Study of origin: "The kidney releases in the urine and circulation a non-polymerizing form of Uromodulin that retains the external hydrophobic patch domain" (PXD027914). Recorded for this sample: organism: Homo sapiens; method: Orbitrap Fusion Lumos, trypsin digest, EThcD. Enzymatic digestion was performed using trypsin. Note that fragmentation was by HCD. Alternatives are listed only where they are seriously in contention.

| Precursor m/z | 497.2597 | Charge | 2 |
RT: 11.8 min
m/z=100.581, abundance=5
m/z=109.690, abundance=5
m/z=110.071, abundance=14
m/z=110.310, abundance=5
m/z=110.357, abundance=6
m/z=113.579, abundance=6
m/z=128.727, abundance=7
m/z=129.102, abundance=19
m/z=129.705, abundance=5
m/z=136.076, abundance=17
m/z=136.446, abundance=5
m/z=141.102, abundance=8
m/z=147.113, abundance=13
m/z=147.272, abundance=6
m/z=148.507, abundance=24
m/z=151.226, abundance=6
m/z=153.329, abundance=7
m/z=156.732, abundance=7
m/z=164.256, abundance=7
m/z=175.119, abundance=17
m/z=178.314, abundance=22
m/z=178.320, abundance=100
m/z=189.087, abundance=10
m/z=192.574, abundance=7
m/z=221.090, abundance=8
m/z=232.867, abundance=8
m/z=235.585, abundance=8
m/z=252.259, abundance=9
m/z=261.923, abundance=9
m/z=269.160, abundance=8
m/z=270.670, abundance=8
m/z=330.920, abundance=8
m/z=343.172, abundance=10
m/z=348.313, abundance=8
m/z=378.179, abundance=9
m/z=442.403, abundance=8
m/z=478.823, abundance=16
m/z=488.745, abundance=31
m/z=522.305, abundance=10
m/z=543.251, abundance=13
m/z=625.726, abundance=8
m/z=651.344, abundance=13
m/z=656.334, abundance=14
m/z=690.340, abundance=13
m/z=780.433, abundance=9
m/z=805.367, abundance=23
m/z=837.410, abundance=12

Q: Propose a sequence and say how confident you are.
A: RADEALYR
Est. probability: 99%

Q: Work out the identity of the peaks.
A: imm. Y 136.076, y1 175.119, b3 343.172, parent-NH3++ 488.745, y4 522.305, b5 543.251, y5 651.344, b6 656.334, y7 837.410

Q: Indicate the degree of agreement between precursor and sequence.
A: That is an error of +0.9 ppm, since the calculated m/z is 497.2592.

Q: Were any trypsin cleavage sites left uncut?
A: The number of missed sites is 1: after R1.

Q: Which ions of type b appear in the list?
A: b3, b5 and b6.